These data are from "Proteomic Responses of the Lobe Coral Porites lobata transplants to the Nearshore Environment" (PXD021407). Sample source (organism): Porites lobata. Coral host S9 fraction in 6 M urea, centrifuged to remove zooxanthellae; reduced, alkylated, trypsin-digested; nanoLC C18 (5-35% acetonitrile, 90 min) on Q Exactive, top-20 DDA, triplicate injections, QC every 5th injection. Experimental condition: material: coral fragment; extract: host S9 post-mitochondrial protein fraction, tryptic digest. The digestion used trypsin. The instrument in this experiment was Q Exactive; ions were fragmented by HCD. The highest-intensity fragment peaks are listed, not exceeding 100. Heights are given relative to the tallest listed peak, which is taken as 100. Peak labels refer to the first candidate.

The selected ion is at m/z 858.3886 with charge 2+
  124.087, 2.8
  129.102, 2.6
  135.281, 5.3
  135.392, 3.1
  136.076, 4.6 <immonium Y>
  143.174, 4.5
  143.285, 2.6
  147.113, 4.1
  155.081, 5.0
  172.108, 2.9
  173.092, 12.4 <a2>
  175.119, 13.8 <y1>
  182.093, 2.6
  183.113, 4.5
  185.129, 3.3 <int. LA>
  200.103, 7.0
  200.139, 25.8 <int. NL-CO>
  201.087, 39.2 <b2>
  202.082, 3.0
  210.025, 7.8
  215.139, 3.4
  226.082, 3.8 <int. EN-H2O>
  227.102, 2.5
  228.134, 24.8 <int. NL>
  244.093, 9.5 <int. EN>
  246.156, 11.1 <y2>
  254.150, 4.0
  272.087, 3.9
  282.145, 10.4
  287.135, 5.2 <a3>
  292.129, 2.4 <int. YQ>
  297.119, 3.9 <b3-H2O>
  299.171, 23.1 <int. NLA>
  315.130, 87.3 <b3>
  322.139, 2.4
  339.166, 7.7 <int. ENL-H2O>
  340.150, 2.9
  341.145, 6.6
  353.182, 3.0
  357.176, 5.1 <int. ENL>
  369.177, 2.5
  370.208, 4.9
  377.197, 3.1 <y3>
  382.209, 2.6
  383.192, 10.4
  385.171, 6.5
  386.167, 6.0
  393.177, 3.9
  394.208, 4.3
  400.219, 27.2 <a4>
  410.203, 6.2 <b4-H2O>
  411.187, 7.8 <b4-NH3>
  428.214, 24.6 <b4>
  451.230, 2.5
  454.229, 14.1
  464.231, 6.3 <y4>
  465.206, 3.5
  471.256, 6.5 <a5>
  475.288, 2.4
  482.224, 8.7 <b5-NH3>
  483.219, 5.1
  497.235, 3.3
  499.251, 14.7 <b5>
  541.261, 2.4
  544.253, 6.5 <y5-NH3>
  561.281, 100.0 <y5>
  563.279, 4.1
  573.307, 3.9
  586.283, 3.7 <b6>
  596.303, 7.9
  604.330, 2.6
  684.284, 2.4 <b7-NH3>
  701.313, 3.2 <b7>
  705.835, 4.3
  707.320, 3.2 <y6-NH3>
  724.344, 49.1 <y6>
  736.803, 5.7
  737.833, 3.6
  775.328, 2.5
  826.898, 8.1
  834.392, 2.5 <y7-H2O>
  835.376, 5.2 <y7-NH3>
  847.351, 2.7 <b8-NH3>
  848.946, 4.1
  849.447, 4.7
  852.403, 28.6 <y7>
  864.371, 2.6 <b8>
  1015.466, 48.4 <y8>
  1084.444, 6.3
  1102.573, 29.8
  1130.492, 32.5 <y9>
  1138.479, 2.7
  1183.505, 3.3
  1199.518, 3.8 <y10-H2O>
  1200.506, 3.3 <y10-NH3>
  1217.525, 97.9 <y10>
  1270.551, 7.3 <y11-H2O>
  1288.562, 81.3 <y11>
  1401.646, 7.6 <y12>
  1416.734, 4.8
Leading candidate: AENLASDYQYPSMAR (0.99)
PTMs: none; Elemental formula: C73H110N20O26S; Calculated monoisotopic mass: 1714.7621 Da; Mass error: +0.3 ppm; Intensity explained: 77%; Protein: Uncharacterized protein (PLOB_00025053, A0ABN8MTB0); Residues: 86-100; Residues the ladder does not order: A1-E2